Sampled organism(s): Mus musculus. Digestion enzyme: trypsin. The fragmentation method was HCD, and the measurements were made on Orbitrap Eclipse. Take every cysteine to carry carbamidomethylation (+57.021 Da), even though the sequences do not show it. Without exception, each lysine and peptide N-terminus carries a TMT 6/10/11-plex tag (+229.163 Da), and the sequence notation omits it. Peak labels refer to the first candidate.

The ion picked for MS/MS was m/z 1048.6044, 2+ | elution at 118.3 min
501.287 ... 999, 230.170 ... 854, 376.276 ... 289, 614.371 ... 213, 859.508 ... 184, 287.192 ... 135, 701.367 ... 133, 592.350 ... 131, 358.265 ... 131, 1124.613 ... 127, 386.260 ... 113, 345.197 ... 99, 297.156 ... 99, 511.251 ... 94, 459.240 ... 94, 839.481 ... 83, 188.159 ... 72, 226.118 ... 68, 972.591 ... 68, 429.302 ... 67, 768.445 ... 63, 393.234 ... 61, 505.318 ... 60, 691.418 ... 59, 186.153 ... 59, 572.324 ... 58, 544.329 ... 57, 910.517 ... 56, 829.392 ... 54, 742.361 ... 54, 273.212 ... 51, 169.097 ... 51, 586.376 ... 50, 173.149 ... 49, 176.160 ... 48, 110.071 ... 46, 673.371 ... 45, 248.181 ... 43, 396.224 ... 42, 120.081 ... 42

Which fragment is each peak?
{"169.097": "int PA", "226.118": "int PGA", "230.170": "whole tag", "287.192": "b1", "297.156": "int PGAA", "358.265": "a2", "376.276": "y1", "386.260": "b2", "396.224": "int PGAAV", "501.287": "b3", "505.318": "y2", "511.251": "int PGAAVD", "586.376": "a4", "592.350": "y3", "614.371": "b4", "691.418": "y4", "768.445": "b6", "839.481": "b7", "859.508": "y6", "910.517": "b8", "972.591": "y7", "1124.613": "b10"}

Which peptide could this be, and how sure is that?
1) GVN[Deamidated]LPGAAVDLPAVSEK	firm, 99%

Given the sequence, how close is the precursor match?
Theoretical m/z = 1048.6038, thus error = +0.6 ppm.

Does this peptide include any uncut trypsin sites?
None.